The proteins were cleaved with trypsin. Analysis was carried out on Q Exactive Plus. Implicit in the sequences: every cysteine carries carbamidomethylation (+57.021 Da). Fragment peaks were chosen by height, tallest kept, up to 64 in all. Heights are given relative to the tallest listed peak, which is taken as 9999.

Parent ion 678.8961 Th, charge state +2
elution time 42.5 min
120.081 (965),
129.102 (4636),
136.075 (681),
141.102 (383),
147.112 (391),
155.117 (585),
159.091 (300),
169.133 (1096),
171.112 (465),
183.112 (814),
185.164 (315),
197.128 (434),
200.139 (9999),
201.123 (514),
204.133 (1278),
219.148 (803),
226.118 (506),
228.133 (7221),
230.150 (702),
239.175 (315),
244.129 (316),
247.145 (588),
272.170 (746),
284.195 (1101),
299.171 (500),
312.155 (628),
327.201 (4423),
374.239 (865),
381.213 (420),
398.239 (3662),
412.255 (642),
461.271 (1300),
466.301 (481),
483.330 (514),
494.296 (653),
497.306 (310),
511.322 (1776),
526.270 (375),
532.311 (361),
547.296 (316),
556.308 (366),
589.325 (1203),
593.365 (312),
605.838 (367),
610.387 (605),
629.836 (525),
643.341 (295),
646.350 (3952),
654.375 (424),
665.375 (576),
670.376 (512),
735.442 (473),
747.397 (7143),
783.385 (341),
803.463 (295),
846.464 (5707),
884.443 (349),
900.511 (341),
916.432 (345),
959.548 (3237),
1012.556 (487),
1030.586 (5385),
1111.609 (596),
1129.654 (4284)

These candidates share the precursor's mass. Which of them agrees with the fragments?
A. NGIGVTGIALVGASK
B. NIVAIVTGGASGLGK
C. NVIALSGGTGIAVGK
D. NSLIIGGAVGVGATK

Final answer: B, NIVAIVTGGASGLGK.

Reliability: 99%
Fragment matches: {"147.11": "y1", "204.13": "y2", "374.24": "y4", "461.27": "y5", "532.31": "y6", "589.33": "y7", "646.35": "y8", "747.40": "y9", "846.46": "y10", "959.55": "y11", "1030.59": "y12", "1129.65": "y13", "228.13": "b2", "327.20": "b3", "398.24": "b4", "511.32": "b5", "610.39": "b6", "129.10": "y1-H2O", "381.21": "b4-NH3", "494.30": "b5-NH3", "593.37": "b6-NH3", "200.14": "a2", "483.33": "a5", "670.38": "precursor-NH3++", "171.11": "int VA", "183.11": "int VT-H2O", "201.12": "int VT", "284.20": "int IVA"}